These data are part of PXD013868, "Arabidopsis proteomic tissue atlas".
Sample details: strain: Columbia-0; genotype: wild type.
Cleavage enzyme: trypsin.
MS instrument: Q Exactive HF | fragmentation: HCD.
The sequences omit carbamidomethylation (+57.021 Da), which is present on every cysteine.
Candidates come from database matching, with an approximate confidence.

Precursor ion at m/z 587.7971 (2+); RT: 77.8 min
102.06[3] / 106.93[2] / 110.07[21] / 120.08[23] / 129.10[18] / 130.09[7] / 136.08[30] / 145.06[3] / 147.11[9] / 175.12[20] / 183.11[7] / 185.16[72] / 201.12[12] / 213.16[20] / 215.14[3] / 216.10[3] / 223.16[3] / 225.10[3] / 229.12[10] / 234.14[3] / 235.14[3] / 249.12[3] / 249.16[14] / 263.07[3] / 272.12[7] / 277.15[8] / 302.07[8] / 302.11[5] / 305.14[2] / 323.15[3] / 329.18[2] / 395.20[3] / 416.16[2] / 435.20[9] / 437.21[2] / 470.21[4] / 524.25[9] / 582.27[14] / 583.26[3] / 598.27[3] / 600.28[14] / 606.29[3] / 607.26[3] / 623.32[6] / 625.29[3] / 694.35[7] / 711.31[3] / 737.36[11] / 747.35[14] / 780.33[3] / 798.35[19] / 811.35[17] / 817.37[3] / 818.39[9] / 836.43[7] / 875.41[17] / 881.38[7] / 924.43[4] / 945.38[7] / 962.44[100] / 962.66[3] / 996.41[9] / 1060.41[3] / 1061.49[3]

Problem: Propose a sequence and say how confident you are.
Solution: {"LVSGAFYFDR": "99%"}

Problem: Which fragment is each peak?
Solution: 120.08 F immonium, 136.08 Y immonium, 145.06 int(SG), 175.12 y1, 185.16 a2, 213.16 b2, 216.10 int(SGA), 437.21 y3, 582.27 y4-18, 583.26 y4-17, 600.28 y4, 747.35 y5, 818.39 y6, 875.41 y7, 962.44 y8, 1061.49 y9
Probable co-eluting peptide: SHGIEVNVLGEDFESK [z=3] - 147.11 y1, 225.10 b2, 234.14 y2, 395.20 b4, 524.25 b5, 625.29 y5, 737.36 b7, 811.35 y7, 836.43 b8, 924.43 y8